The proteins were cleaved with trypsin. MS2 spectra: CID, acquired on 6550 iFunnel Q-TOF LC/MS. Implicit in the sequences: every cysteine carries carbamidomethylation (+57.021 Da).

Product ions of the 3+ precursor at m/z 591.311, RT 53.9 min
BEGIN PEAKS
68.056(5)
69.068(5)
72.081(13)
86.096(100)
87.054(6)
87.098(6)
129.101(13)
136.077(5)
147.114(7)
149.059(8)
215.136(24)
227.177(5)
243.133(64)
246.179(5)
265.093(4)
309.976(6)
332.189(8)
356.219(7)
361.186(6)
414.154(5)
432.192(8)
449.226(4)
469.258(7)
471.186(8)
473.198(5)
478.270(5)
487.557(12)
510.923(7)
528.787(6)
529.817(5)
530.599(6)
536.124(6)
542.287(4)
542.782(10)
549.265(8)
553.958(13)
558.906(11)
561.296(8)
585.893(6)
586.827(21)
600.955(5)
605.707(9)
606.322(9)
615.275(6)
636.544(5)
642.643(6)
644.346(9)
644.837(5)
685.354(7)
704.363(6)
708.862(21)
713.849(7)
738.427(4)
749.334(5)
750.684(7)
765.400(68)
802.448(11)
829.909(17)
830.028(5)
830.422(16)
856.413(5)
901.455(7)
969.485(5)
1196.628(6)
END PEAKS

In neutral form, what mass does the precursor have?
Applying (m/z − 1.00728) × 3 yields 1770.911 Da.

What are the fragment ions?
y3 +GER (361.186), y5 +IS (561.296), y7 +LQ (802.448), y10(2+) +DRV (586.827), y11(2+) +D (644.346), y12(2+) +E (708.862), y13(2+) +I (765.400), y14(2+) +E (829.909), b2 +IE (243.133), b3 +I (356.219), b9(2+) (542.287), b10(2+) +Q (606.322), a2 (215.136), imm. V (72.081), imm. L/I (86.096), imm. L/I iso1 (87.098)

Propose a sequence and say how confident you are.
  IEIEDDRVLQISGER (prob. 0.99)

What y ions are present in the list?
y3, y5, y7, y10, y11, y12, y13 and y14.

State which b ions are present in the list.
b2, b3, b9 and b10.

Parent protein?
SHSP domain-containing protein (L484_000756, W9R7P7, Morus notabilis), residues 76 to 90.